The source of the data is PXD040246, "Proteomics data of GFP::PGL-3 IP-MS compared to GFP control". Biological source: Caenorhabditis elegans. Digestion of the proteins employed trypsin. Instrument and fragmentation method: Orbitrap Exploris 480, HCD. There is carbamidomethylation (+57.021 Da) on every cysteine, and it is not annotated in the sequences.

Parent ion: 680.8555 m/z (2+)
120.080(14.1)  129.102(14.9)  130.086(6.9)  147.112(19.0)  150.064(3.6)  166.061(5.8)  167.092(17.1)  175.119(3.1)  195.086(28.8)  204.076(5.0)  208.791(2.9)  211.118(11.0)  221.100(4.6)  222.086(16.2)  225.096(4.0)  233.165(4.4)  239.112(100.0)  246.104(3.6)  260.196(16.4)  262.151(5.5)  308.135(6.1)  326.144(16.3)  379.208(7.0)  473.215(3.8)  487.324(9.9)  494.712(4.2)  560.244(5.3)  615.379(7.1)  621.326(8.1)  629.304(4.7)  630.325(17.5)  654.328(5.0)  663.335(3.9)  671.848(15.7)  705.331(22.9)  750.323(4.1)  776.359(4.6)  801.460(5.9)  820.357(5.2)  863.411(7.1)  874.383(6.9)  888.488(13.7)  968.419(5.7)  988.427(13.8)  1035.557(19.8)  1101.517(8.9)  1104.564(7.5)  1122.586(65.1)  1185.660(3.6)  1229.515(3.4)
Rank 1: THSFSWQNIIK (prob. 0.99)
Chemical formula: C63H93N17O17
Mass error: +2.1 ppm
Matched intensity: 71%
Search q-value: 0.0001
Precursor neutral mass: 1359.696 Da
Order not shown by the fragments: none
Explained peaks: 120.080 is imm(F) | 129.102 is y1-H2O | 130.086 is y1-NH3 | 147.112 is y1 | 211.118 is a2 | 221.100 is b2-H2O | 225.096 is int HS | 239.112 is b2 | 260.196 is y2 | 308.135 is b3-H2O | 326.144 is b3 | 473.215 is b4 | 487.324 is y4 | 494.712 is b8²⁺ | 560.244 is b5 | 615.379 is y5 | 621.326 is y10-H2O²⁺ | 630.325 is y10²⁺ | 671.848 is prec-H2O²⁺ | 801.460 is y6 | 874.383 is b7 | 888.488 is y7 | 988.427 is b8 | 1035.557 is y8 | 1101.517 is b9 | 1104.564 is y9-H2O | 1122.586 is y9